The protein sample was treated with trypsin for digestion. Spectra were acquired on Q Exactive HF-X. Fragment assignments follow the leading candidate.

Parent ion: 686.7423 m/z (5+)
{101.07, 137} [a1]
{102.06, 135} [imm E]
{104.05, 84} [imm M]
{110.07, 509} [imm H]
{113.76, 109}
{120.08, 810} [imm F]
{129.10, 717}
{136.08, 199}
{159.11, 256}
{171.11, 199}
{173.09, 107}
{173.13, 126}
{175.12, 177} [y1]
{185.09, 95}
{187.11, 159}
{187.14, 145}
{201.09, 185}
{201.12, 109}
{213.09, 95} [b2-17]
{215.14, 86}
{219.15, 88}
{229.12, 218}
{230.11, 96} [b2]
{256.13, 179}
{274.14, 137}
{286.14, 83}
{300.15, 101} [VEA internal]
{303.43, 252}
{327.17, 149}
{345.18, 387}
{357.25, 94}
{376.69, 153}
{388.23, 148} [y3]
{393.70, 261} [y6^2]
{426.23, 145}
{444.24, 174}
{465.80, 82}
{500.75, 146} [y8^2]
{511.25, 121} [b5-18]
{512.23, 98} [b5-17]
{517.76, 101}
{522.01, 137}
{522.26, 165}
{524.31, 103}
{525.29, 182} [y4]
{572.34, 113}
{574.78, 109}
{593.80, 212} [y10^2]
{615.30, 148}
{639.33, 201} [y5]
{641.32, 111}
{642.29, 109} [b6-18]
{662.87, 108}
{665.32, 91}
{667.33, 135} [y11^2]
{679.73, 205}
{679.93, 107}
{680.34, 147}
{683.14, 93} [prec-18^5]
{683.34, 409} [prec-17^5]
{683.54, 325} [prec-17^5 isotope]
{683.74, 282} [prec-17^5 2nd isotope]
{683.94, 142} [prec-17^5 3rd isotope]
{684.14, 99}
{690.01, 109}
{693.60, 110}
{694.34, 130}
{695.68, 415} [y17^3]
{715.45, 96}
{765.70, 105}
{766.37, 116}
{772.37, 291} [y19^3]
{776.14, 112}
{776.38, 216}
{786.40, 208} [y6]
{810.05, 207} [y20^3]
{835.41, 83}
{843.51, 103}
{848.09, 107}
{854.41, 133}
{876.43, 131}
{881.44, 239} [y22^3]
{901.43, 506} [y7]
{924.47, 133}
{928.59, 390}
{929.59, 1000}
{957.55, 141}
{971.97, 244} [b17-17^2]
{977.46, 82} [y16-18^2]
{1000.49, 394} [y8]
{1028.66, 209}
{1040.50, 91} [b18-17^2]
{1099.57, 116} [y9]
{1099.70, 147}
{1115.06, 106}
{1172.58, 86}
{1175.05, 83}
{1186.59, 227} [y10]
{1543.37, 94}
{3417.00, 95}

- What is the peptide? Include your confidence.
  - QTVEAMKTILDDLRTEDHFSVVDFNHNVR | 0.99
Apparently also in the isolation window: SSVAVPYVIVPLK (2+), giving 274.14: b3; 345.18: b4; 357.25: y3; 444.24: b5; 928.59: y8